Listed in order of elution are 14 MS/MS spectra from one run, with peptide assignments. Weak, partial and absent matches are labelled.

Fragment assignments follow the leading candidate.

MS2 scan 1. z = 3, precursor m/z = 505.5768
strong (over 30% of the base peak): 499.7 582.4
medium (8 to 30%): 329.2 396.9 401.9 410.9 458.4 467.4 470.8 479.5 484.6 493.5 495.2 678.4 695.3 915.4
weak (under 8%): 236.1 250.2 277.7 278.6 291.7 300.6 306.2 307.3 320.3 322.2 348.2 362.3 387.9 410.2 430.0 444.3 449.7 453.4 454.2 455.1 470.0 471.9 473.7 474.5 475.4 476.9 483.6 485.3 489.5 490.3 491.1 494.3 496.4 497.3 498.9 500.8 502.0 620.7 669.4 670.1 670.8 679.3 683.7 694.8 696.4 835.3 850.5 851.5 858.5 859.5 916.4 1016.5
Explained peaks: 495.2 y3, 695.3 y5, 858.5 y6, 430.0 y6^2, 915.4 y7, 1016.5 y8, 362.3 b1, 250.2 b2^2, 329.2 b4^2, 410.9 b5^2, 467.4 b6^2, 678.4 y5-NH3, 401.9 b5-H2O^2, 458.4 y7^2 or b6-H2O^2, 582.4 y4 or b3-H2O, 499.7 p-H2O^3, 679.3 y5-NH3 M+1, 696.4 y5 M+1, 859.5 y6 M+1, 916.4 y7 M+1
Interpretation: (+304.21)-GHTGYLSC(+57.02)C(+57.02)R
Probability correct: 99%
Runners-up: n/a
Elemental formula: C56[13C]7H100N18[15N]2O19S2
Monoisotopic mass: 1513.7091 Da
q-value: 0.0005
Order not shown by the fragments: C8-R10

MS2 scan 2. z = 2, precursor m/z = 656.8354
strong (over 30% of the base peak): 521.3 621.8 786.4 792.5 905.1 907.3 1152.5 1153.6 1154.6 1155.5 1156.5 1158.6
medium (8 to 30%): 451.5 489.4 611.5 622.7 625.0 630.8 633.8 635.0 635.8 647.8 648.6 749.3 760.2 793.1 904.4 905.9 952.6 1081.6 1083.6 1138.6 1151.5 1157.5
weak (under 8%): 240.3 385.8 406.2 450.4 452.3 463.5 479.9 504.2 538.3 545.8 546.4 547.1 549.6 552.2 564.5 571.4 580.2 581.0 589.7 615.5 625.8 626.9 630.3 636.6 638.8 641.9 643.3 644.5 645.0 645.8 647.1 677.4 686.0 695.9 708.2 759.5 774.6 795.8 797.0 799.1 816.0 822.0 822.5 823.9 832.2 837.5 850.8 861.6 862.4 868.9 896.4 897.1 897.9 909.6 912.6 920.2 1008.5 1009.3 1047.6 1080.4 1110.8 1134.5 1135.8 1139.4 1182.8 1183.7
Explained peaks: 521.3 y3, 749.3 y5, 907.3 y7, 406.2 b1, 677.4 b4, 792.5 b5, 952.6 b6, 1138.6 b7, 504.2 y3-NH3, 546.4 b3-H2O, 647.8 p-H2O^2, 1139.4 b7 M+1
Interpretation: (+304.21)-TGTLDC(+57.02)WR
Probability correct: 99%
Runners-up: n/a
Elemental formula: C50[13C]7H90N14[15N]2O17S
Monoisotopic mass: 1311.6566 Da
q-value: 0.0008
Order not shown by the fragments: G2-T3

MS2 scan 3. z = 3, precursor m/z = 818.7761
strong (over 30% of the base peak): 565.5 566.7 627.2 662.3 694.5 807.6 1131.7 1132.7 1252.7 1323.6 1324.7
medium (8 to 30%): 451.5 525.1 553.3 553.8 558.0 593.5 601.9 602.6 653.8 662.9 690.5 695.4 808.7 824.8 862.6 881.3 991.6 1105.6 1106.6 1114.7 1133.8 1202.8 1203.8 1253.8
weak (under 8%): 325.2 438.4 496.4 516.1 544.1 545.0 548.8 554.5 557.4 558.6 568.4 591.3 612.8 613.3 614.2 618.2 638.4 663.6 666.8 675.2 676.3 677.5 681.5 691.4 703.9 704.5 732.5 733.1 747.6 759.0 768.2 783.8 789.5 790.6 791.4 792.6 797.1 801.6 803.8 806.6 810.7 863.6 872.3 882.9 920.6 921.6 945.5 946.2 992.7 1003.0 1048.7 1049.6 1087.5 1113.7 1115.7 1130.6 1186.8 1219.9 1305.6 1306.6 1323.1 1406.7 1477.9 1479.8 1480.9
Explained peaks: 451.5 y1, 565.5 y2, 694.5 y3, 807.6 y4, 920.6 y5, 1131.7 y7, 566.7 y7^2, 1202.8 y8, 601.9 y8^2, 703.9 y10^2, 732.5 y11^2, 797.1 y12^2, 591.3 b3, 690.5 b4, 747.6 b5, 862.6 b6, 991.6 b7, 1048.7 b8, 525.1 b8^2, 1105.6 b9, 553.3 b9^2, 1252.7 b10, 627.2 b10^2, 1323.6 b11, 662.3 b11^2, 824.8 b14^2, 881.3 b15^2, 790.6 y4-NH3, 1113.7 y7-H2O, 1114.7 y7-NH3, 691.4 b4 M+1, 695.4 y3 M+1, 808.7 y4 M+1, 863.6 b6 M+1, 921.6 y5 M+1, 992.7 b7 M+1, 1049.6 b8 M+1, 1106.6 b9 M+1, 1115.7 y7-NH3 M+1, 1132.7 y7 M+1, 1203.8 y8 M+1, 1253.8 b10 M+1, 1324.7 b11 M+1
Interpretation: (+304.21)-ATNVGDEGGFAPNILENK(+304.21)
Probability correct: 99%
Runners-up: n/a
Elemental formula: C95[13C]14H174N24[15N]4O35
Monoisotopic mass: 2453.3047 Da
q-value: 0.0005
Source protein: Alpha-enolase (Eno1, P17182)
Order not shown by the fragments: A1-N3, P12-N13

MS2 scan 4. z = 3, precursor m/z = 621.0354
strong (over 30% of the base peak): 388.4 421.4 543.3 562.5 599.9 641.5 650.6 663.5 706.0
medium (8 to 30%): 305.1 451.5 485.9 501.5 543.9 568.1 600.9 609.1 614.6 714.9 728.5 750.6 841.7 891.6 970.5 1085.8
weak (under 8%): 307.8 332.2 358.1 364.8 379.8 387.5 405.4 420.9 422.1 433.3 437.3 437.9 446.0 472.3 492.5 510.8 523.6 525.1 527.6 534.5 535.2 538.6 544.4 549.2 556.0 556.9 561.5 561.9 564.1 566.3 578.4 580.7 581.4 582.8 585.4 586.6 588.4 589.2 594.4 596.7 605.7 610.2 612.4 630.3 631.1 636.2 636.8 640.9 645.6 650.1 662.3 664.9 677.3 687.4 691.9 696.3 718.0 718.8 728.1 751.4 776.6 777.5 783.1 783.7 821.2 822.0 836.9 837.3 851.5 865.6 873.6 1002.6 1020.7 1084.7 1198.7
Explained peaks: 451.5 y1, 562.5 y2, 663.5 y3, 776.6 y4, 891.6 y5, 1020.7 y6, 501.5 b2, 614.6 b3, 728.5 b4, 841.7 b5, 421.4 b5^2, 970.5 b6, 485.9 b6^2, 1085.8 b7, 543.3 b7^2, 599.9 b8^2, 650.6 b9^2, 706.0 b10^2, 641.5 b9-H2O^2, 777.5 y4 M+1
Interpretation: (+304.21)-PVINIEDLTE(-18.01)K(+304.21)
Probability correct: 75%
Runners-up: (+304.21)-PVINIEDLT(-18.01)EK(+304.21) (15%)
The doubt is over which residue is modified.
Source protein: Guanine nucleotide-binding protein G(T) subunit gamma-T1 (Gngt1, Q61012)

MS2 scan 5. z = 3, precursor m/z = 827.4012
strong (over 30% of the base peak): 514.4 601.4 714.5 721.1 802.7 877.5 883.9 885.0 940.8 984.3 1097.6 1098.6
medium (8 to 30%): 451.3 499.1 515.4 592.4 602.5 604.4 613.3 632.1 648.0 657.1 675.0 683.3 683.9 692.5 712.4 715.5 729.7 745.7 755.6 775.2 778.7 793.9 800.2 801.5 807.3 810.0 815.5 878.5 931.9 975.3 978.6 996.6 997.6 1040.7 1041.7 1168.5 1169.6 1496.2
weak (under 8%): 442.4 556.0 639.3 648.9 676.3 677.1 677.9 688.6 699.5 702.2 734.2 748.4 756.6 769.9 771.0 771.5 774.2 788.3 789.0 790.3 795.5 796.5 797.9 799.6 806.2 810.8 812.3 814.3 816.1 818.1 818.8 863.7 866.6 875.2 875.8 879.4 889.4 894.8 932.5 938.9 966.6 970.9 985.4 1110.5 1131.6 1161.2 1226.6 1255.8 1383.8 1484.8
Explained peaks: 514.4 y4, 601.4 y5, 714.5 y6, 877.5 y7, 1040.7 y8, 1097.6 y9, 1168.5 y10, 1255.8 y11, 1484.8 y13, 799.6 y14^2, 863.7 y15^2, 592.4 b3, 755.6 b4, 996.6 b6, 657.1 b9^2, 1383.8 b10, 692.5 b10^2, 721.1 b11^2, 802.7 b12^2, 883.9 b13^2, 940.8 b14^2, 984.3 b15^2, 866.6 b5-NH3, 978.6 b6-H2O, 648.0 b9-H2O^2, 975.3 b15-H2O^2, 515.4 y4 M+1, 602.5 y5 M+1, 715.5 y6 M+1, 756.6 b4 M+1, 878.5 y7 M+1, 997.6 b6 M+1, 1098.6 y9 M+1, 1169.6 y10 M+1
Interpretation: (+304.21)-ASEYQLNDSAGYYLSDLE(-18.01)R
Probability correct: 40%
Runners-up: (+304.21)-ASEYQLNDSAGYYLSD(-18.01)LER (30%); (+304.21)-ASEYQLNDSAGYYLS(-18.01)DLER (15%)
The doubt is over which residue is modified.
Source protein: Guanine nucleotide-binding protein G(t) subunit alpha-1 (Gnat1, P20612)

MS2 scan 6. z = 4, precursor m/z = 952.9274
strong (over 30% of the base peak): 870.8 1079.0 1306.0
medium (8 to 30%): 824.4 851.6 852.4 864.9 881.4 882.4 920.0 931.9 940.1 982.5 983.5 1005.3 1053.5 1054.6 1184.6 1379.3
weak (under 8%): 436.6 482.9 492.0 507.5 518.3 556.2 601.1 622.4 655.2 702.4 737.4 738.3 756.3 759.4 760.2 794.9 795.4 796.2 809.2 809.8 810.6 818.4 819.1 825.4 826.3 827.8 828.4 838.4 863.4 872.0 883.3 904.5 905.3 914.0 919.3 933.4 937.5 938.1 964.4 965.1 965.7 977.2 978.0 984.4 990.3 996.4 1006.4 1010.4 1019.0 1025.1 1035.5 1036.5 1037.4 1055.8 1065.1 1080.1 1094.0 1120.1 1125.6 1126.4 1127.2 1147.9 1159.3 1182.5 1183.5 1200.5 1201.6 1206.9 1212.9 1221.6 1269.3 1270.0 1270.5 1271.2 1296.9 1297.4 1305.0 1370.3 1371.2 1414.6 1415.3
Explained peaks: 622.4 y5, 737.4 y6, 824.4 y7, 881.4 y8, 982.5 y9, 1053.5 y10, 1200.5 y11, 851.6 b13^2, 931.9 b14^2, 1005.3 b15^2, 863.4 y8-H2O, 1035.5 y10-H2O, 738.3 y6 M+1, 825.4 y7 M+1, 882.4 y8 M+1, 983.5 y9 M+1
Interpretation: (+304.21)-QTFTGHESDIN(-17.03)AIC(+57.02)FFPNGNAFATGSDDATC(+57.02)R
Probability correct: 30%
Runners-up: (+304.21)-Q(-17.03)TFTGHESDINAIC(+57.02)FFPNGNAFATGSDDATC(+57.02)R (20%)
The doubt is over which residue is modified.

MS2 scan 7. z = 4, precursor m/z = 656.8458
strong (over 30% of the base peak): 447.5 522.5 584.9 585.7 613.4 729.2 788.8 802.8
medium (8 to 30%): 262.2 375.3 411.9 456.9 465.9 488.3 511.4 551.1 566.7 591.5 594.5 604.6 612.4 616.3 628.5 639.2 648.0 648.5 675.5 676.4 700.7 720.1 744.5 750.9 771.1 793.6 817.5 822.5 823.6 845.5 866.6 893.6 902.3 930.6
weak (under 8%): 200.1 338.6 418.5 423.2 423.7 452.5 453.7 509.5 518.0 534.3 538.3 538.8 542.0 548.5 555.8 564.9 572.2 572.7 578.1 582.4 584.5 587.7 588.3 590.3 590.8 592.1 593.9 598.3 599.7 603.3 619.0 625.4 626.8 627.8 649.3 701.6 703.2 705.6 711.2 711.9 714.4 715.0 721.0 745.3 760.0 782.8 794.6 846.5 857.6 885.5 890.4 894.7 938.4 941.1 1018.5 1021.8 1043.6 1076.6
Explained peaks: 262.2 y2, 375.3 y3, 488.3 y4, 616.3 y5, 744.5 y6, 845.5 y7, 700.7 y13^2, 729.2 y14^2, 802.8 y15^2, 866.6 y16^2, 902.3 y17^2, 604.6 b3, 675.5 b4, 822.5 b5, 893.6 b6, 447.5 b6^2, 584.9 b8^2, 613.4 b9^2, 771.1 b12^2, 720.1 y14-H2O^2, 793.6 y15-H2O^2, 676.4 b4 M+1, 846.5 y7 M+1, 894.7 b6 M+1
Interpretation: (+304.21)-EVAAFAQFGSDLD(-18.01)AATQQLLSR
Probability correct: 65%
Runners-up: (+304.21)-EVAAFAQFGS(-18.01)DLDAATQQLLSR (10%); (+304.21)-EVAAFAQFGSD(-18.01)LDAATQQLLSR (10%)
The doubt is over which residue is modified.
Source protein: ATP synthase F(1) complex subunit alpha, mitochondrial (Atp5f1a, Q03265)

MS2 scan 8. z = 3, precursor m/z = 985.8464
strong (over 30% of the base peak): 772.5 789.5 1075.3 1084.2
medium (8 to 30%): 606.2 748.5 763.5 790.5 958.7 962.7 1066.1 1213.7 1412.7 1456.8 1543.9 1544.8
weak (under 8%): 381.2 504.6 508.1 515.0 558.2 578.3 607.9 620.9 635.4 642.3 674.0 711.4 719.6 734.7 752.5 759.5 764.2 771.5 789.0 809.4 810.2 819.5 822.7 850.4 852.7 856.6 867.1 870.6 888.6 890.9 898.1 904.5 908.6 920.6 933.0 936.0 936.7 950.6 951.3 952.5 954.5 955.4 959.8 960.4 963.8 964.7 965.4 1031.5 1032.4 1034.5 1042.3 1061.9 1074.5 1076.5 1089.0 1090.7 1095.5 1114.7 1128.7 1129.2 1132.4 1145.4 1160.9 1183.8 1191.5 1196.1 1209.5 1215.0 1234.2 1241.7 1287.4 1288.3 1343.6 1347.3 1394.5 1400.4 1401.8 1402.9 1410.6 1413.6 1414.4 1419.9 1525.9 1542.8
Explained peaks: 635.4 y6, 789.5 y8, 888.6 y9, 1412.7 y15, 748.5 b5, 958.7 b7, 1114.7 b9, 1213.7 b10, 1456.8 b12, 1543.9 b13, 962.7 b17^2, 1084.2 b20^2, 1525.9 b13-H2O, 1075.3 b20-H2O^2, 772.5 b13^2 or y8-NH3, 790.5 y8 M+1, 959.8 b7 M+1, 1413.6 y15 M+1, 1544.8 b13 M+1
Interpretation: (+304.21)-SLDGAPIGVVDQSPPGEGSVPGPGVISY
Probability correct: 90%
Runners-up: n/a
Elemental formula: C125[13C]7H208N30[15N]2O44
Monoisotopic mass: 2954.5198 Da
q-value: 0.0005
Source protein: Band 4.1-like protein 2 (Epb41l2, O70318)
Order not shown by the fragments: S1-A5, P6-I7, G8-V9, D11-Q12, P14-E17, G18-S19, P21-G22, P23-Y28

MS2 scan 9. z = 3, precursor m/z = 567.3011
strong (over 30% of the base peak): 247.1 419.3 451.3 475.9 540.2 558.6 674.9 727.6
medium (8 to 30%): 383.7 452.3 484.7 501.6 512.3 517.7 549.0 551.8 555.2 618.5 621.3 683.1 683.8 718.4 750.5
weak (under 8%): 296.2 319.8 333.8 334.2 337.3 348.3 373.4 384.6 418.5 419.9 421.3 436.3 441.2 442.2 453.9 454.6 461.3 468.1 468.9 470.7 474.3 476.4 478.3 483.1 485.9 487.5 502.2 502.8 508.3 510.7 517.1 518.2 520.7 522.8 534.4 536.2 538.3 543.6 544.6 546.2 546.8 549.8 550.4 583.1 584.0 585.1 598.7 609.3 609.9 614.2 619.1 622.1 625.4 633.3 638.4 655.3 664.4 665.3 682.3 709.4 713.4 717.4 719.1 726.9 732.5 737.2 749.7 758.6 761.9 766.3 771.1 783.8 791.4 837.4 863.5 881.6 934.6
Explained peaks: 247.1 y2, 334.2 y3, 621.3 y6, 750.5 y7, 863.5 y8, 638.4 b3, 383.7 b4^2, 419.3 b5^2, 475.9 b6^2, 540.2 b7^2, 683.8 b10^2, 727.6 b11^2, 618.5 b9-H2O^2, 674.9 b10-H2O^2, 718.4 b11-H2O^2
Interpretation: (+304.21)-AYVQALESSLSPM
Probability correct: 90%
Runners-up: n/a
Elemental formula: C69[13C]7H123N15[15N]2O24S
Monoisotopic mass: 1698.8823 Da
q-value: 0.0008
Source protein: BBSome complex member BBS1 (Bbs1, Q3V3N7)
Order not shown by the fragments: A1-V3, S8-L10, P12-M13

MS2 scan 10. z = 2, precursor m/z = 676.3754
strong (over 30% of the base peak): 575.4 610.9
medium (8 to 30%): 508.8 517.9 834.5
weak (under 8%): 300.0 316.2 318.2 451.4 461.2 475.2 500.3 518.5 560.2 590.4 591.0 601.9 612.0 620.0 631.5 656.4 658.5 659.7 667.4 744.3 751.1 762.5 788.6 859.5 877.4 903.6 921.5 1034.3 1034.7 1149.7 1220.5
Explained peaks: 318.2 y3, 877.4 y8, 590.4 b3, 834.5 b5, 921.5 b6, 1034.7 b7, 1149.7 b8, 500.3 y5-H2O, 903.6 b6-H2O, 667.4 p-H2O^2
Interpretation: (+304.21)-GIDPFSLDAL
Probability correct: 99%
Runners-up: n/a
Elemental formula: C56[13C]7H99N11[15N]2O19
Monoisotopic mass: 1350.7356 Da
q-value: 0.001
Source protein: T-complex protein 1 subunit zeta (Cct6a, P80317)
Order not shown by the fragments: G1-I2, P4-F5, A9-L10

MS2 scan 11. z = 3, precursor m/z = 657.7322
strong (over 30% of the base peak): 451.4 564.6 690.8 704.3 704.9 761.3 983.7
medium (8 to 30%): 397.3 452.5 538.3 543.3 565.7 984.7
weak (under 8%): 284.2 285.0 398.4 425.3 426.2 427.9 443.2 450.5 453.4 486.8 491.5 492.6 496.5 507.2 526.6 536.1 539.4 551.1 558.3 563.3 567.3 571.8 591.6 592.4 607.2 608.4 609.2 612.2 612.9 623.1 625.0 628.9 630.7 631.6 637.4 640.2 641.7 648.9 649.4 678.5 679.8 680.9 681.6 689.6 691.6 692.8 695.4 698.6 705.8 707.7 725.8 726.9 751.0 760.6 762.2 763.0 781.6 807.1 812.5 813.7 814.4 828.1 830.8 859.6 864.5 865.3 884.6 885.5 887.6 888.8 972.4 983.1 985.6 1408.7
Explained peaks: 451.4 y1, 564.6 y2, 887.6 y5, 637.4 y9^2, 760.6 y11^2, 698.6 b3, 884.6 b5, 983.7 b6, 492.6 b6^2, 543.3 b7^2, 704.3 b10^2, 761.3 b11^2, 452.5 y1 M+1, 565.7 y2 M+1, 885.5 b5 M+1, 984.7 b6 M+1
Interpretation: (+304.21)-FVFDAVTD(-18.01)IIIK(+304.21)
Probability correct: 60%
Runners-up: (+304.21)-FVFDAVT(-18.01)DIIIK(+304.21) (30%)
The doubt is over which residue is modified.

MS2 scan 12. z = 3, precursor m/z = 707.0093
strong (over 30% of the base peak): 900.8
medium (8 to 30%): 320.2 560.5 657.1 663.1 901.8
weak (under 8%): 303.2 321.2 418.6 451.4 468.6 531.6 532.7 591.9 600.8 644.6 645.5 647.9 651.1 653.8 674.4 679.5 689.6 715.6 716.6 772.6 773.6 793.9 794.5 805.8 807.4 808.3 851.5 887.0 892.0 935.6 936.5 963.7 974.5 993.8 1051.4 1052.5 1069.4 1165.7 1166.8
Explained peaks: 320.2 y2, 807.4 y6, 418.6 b1, 644.6 b3, 715.6 b4, 772.6 b5, 1165.7 b8, 657.1 b9^2, 793.9 b11^2, 900.8 b13^2, 993.8 b14^2, 936.5 y7-H2O, 647.9 b9-H2O^2, 645.5 b3 M+1, 773.6 b5 M+1, 808.3 y6 M+1, 1166.8 b8 M+1
Interpretation: (+304.21)-LLLAGYDDFNC(+57.02)NVWD
Probability correct: 90%
Runners-up: n/a
Elemental formula: C90[13C]7H140N20[15N]2O29S
Monoisotopic mass: 2118.0053 Da
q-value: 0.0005
Source protein: Guanine nucleotide-binding protein G(I)/G(S)/G(T) subunit beta-1 (Gnb1, P62874)
Order not shown by the fragments: Y6-D8, N10-C11, N12-V13

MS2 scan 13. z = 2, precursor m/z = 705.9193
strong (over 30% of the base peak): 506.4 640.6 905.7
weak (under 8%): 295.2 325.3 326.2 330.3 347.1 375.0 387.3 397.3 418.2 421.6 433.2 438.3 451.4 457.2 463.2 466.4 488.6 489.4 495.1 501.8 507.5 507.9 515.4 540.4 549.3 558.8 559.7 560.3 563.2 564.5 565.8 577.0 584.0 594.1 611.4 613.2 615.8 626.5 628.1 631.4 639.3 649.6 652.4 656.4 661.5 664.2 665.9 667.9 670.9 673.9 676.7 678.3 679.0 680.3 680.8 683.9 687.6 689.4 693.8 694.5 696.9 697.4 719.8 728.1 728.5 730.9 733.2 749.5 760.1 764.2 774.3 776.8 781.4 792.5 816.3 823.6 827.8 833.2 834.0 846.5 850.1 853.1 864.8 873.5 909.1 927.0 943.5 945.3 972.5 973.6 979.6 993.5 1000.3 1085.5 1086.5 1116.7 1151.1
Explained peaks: 295.2 y2, 506.4 y4, 993.5 y9, 418.2 b1, 678.3 b3, 792.5 b5, 905.7 b6, 1116.7 b8, 507.5 y4 M+1
Interpretation: (+304.21)-LFIGGLPNYL
Probability correct: 99%
Runners-up: n/a
Elemental formula: C63[13C]7H108N12[15N]2O16
Monoisotopic mass: 1409.8243 Da
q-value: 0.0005
Source protein: Splicing factor U2AF 65 kDa subunit (U2af2, P26369)
Order not shown by the fragments: F2-I3, P7-N8, Y9-L10

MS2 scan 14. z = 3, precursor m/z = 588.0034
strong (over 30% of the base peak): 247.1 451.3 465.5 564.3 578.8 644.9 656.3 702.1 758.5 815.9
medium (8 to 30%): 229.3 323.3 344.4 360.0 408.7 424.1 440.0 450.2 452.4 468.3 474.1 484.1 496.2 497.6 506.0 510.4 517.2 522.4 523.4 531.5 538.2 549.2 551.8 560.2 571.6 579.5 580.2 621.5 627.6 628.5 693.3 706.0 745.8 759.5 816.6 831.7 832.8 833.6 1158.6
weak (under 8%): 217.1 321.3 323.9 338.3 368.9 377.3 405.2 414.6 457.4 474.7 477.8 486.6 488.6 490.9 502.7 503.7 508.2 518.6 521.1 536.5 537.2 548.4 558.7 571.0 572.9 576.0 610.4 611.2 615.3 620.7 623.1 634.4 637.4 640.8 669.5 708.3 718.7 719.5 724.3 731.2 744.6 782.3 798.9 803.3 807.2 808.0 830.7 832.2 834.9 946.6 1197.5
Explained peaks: 247.1 y2, 360.0 y3, 719.5 y6, 946.6 y8, 465.5 b6^2, 522.4 b7^2, 1158.6 b8, 580.2 b8^2, 702.1 b10^2, 758.5 b11^2, 815.9 b12^2
Interpretation: (+304.21)-VEIVAINDPFIDL
Probability correct: 90%
Runners-up: n/a
Elemental formula: C76[13C]7H133N15[15N]2O24
Monoisotopic mass: 1760.9885 Da
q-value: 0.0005
Order not shown by the fragments: V1-A5, P9-F10

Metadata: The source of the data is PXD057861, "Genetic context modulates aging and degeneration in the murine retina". Species: Mus musculus. Experimental condition: material: retina; mixed conditions: nine mouse strains at 4, 12 and 18 months, both sexes, plus pooled carrier channel. The peptides come from proteins digested with trypsin. The mass spectrometer used was Orbitrap Eclipse, with CID as the fragmentation method. Fragments were measured at unit resolution, so match them within 0.5 m/z.